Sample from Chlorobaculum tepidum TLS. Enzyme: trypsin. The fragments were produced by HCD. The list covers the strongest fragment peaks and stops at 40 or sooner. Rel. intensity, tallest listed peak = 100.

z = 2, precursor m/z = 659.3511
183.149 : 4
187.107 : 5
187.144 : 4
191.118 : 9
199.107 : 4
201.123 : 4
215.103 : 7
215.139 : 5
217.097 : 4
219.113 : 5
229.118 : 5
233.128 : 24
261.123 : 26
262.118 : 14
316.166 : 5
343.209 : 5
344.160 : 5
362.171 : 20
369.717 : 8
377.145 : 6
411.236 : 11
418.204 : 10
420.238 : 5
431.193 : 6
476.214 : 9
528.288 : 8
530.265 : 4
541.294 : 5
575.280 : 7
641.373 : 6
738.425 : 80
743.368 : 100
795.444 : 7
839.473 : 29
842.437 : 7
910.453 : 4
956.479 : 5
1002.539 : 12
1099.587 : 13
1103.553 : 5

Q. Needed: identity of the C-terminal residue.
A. R = arginine.

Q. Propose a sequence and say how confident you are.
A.
* AFPYTPIANPAR (0.99)

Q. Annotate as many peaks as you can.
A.
ion	m/z
y7	738.43
y8	839.47
PY internal	261.12
PY-28 internal	233.13
PYT internal	362.17
y10	1099.59
y9	1002.54
y8-18(2+)	411.24
a2	191.12
y7(2+)	369.72
y5	528.29
y6	641.37
y8(2+)	420.24
y10-18(2+)	541.29
PYT-18 internal	344.16
b2	219.11
b3	316.17
y3	343.21
TP internal	199.11

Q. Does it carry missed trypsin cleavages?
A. No.

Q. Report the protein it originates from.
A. Sulfur oxidation protein SoxB (soxB, Q8KDM5), residues 274 to 285.

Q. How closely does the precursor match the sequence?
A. The deviation from the calculated m/z of 659.3511 is -0.1 ppm.